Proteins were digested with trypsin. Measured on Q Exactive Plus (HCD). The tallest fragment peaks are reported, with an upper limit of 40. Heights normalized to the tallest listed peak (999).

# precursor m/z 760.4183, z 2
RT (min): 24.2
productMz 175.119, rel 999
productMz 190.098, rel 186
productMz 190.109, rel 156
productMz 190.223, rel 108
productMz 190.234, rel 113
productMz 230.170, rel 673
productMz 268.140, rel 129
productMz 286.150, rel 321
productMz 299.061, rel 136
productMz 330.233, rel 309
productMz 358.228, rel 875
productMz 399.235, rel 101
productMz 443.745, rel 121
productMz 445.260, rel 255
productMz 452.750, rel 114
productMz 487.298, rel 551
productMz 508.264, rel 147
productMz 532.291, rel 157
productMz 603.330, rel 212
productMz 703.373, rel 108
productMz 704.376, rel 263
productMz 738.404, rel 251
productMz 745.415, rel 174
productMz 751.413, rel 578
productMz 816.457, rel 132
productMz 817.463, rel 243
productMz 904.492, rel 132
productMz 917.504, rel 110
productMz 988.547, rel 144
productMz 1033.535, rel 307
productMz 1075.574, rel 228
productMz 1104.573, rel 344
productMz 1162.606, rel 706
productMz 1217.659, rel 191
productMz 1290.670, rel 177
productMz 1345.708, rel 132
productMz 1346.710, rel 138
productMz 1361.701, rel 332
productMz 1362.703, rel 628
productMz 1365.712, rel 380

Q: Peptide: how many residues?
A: It has 12 residues.

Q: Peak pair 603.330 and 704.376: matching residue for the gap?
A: The gap equals 101.046 and corresponds to threonine (T), which has a residue mass of 101.048.

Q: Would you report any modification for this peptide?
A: Modified: yes (a TMT 6/10/11-plex tag on the N-terminus).

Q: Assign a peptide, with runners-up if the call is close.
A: (tmt)-QSSATLSEALQR [secure, 99%]

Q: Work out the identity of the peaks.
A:
mz,ion
175.119,y1
230.170,tag ion
286.150,y2-NH3
330.233,a1
358.228,b1
399.235,y3-NH3
445.260,b2
487.298,y4
532.291,b3
603.330,b4
703.373,y6
704.376,b5
751.413,precursor-H2O 2+
816.457,y7
817.463,b6
904.492,b7
917.504,y8
988.547,y9
1033.535,b8
1075.574,y10
1104.573,b9
1162.606,y11
1217.659,b10
1345.708,b11
1346.710,b11 M+1

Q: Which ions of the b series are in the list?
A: b1, b2, b3, b4, b5, b6, b7, b8, b9, b10 and b11.

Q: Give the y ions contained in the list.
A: y1, y4, y6, y7, y8, y9, y10 and y11.